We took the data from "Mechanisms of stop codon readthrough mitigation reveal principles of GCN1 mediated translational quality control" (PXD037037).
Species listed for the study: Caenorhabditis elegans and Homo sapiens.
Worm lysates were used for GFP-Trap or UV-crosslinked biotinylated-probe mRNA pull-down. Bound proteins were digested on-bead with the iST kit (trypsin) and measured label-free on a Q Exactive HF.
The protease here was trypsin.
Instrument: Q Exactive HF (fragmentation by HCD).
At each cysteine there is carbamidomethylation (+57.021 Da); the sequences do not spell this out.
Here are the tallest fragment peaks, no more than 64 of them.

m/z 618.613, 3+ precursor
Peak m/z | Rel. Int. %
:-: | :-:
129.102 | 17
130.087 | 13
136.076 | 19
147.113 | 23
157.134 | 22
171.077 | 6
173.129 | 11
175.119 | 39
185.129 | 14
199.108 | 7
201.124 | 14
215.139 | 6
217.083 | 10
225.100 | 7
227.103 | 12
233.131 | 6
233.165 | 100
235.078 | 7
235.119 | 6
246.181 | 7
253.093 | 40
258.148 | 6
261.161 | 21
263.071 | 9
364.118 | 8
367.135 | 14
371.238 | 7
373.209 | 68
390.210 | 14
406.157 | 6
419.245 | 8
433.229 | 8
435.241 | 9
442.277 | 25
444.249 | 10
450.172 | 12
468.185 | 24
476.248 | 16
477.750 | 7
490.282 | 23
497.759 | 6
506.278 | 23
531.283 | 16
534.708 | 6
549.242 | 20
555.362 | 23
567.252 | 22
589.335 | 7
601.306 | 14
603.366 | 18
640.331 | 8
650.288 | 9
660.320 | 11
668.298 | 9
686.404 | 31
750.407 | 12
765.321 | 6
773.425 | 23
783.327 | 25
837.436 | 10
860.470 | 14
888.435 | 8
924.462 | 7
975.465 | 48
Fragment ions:
* 175.119 = y1+
* 225.100 = a2+
* 253.093 = b2+
* 364.118 = int. TDM(+15.99)
* 367.135 = b3+
* 419.245 = y3+
* 450.172 = b4-H2O+
* 468.185 = b4+
* 490.282 = y4+
* 549.242 = b5-H2O+
* 567.252 = b5+
* 603.366 = y5+
* 650.288 = b6-H2O+
* 668.298 = b6+
* 686.404 = y6-CH4SO+
* 750.407 = y6+
* 765.321 = b7-H2O+
* 783.327 = b7+
* 837.436 = y7+
* 860.470 = y8-CH4SO+
* 924.462 = y8+
Possible peptides: {"DHNTVTDM(+15.99)SSM(+15.99)IALMR": "98%"}
Formula: C73H124N22O28S3 | Bond coverage: 13 of 15 | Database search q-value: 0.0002 | Source protein: Putative phospholipase B-like 1 (Y37D8A.2, Q9XWV2) | Residues: 424-439 | Organism: Caenorhabditis elegans